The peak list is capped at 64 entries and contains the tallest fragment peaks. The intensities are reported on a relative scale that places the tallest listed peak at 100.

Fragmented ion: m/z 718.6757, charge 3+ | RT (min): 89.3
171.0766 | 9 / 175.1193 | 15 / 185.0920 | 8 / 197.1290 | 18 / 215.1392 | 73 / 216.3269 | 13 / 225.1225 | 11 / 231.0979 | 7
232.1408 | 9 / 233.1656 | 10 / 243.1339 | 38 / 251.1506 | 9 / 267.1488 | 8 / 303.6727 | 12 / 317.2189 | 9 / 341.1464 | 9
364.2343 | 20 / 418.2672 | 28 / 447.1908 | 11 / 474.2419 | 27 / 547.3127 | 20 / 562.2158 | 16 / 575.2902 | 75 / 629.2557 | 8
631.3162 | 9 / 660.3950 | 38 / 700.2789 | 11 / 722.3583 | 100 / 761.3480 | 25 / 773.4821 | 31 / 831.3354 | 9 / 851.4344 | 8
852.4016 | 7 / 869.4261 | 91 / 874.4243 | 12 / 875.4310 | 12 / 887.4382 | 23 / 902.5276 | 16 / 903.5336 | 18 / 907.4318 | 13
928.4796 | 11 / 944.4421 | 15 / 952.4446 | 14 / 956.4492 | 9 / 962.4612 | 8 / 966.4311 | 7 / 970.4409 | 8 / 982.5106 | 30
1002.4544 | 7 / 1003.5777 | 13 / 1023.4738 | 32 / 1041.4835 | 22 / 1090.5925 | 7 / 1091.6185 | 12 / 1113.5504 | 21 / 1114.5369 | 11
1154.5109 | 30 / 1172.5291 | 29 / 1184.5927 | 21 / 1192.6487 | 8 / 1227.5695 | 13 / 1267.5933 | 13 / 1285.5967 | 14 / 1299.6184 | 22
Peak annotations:
175.12: y1 +R
232.14: y2 +G
474.24: y4 +NQ
575.29: y5 +T
722.36: y6 +F
869.43: y7 +F
982.51: y8 +L
1113.55: y9 +M
1184.59: y10 +A
1299.62: y11 +D
956.45: y17++
243.13: b2 +EL
970.44: b9
1041.48: b10 +A
1172.53: b11 +M
1285.60: b12 +L
852.40: y7-NH3
225.12: b2-H2O
952.44: b9-H2O
1023.47: b10-H2O
1154.51: b11-H2O
1267.59: b12-H2O
215.14: a2
Putative peptide: ELVSTSTHDAMLFFTNQGR, probability 0.90
Modified residues: none
Calculated monoisotopic mass: 2153.0212 Da
Precursor error: -7.4 ppm
Intensity explained: 56%
Cleavages seen: 11 of 18
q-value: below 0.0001
Protein match: DNA gyrase subunit A (gyrA, A0A0D6A8N6)
Organism: Streptococcus mutans
Observed mass: 2153.005 Da
Order not shown by the fragments: E1-L2, V3-H8, N16-Q17

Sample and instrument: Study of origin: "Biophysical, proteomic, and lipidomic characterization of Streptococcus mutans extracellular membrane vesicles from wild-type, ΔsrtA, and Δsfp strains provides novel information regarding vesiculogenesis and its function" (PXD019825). The sample derives from Streptococcus mutans serotype C. Sample conditions: material: cytoplasmic membrane; medium: Terleckyj defined medium; genotype: wild type. Digestion was done with trypsin. Acquisition was done on Q Exactive HF.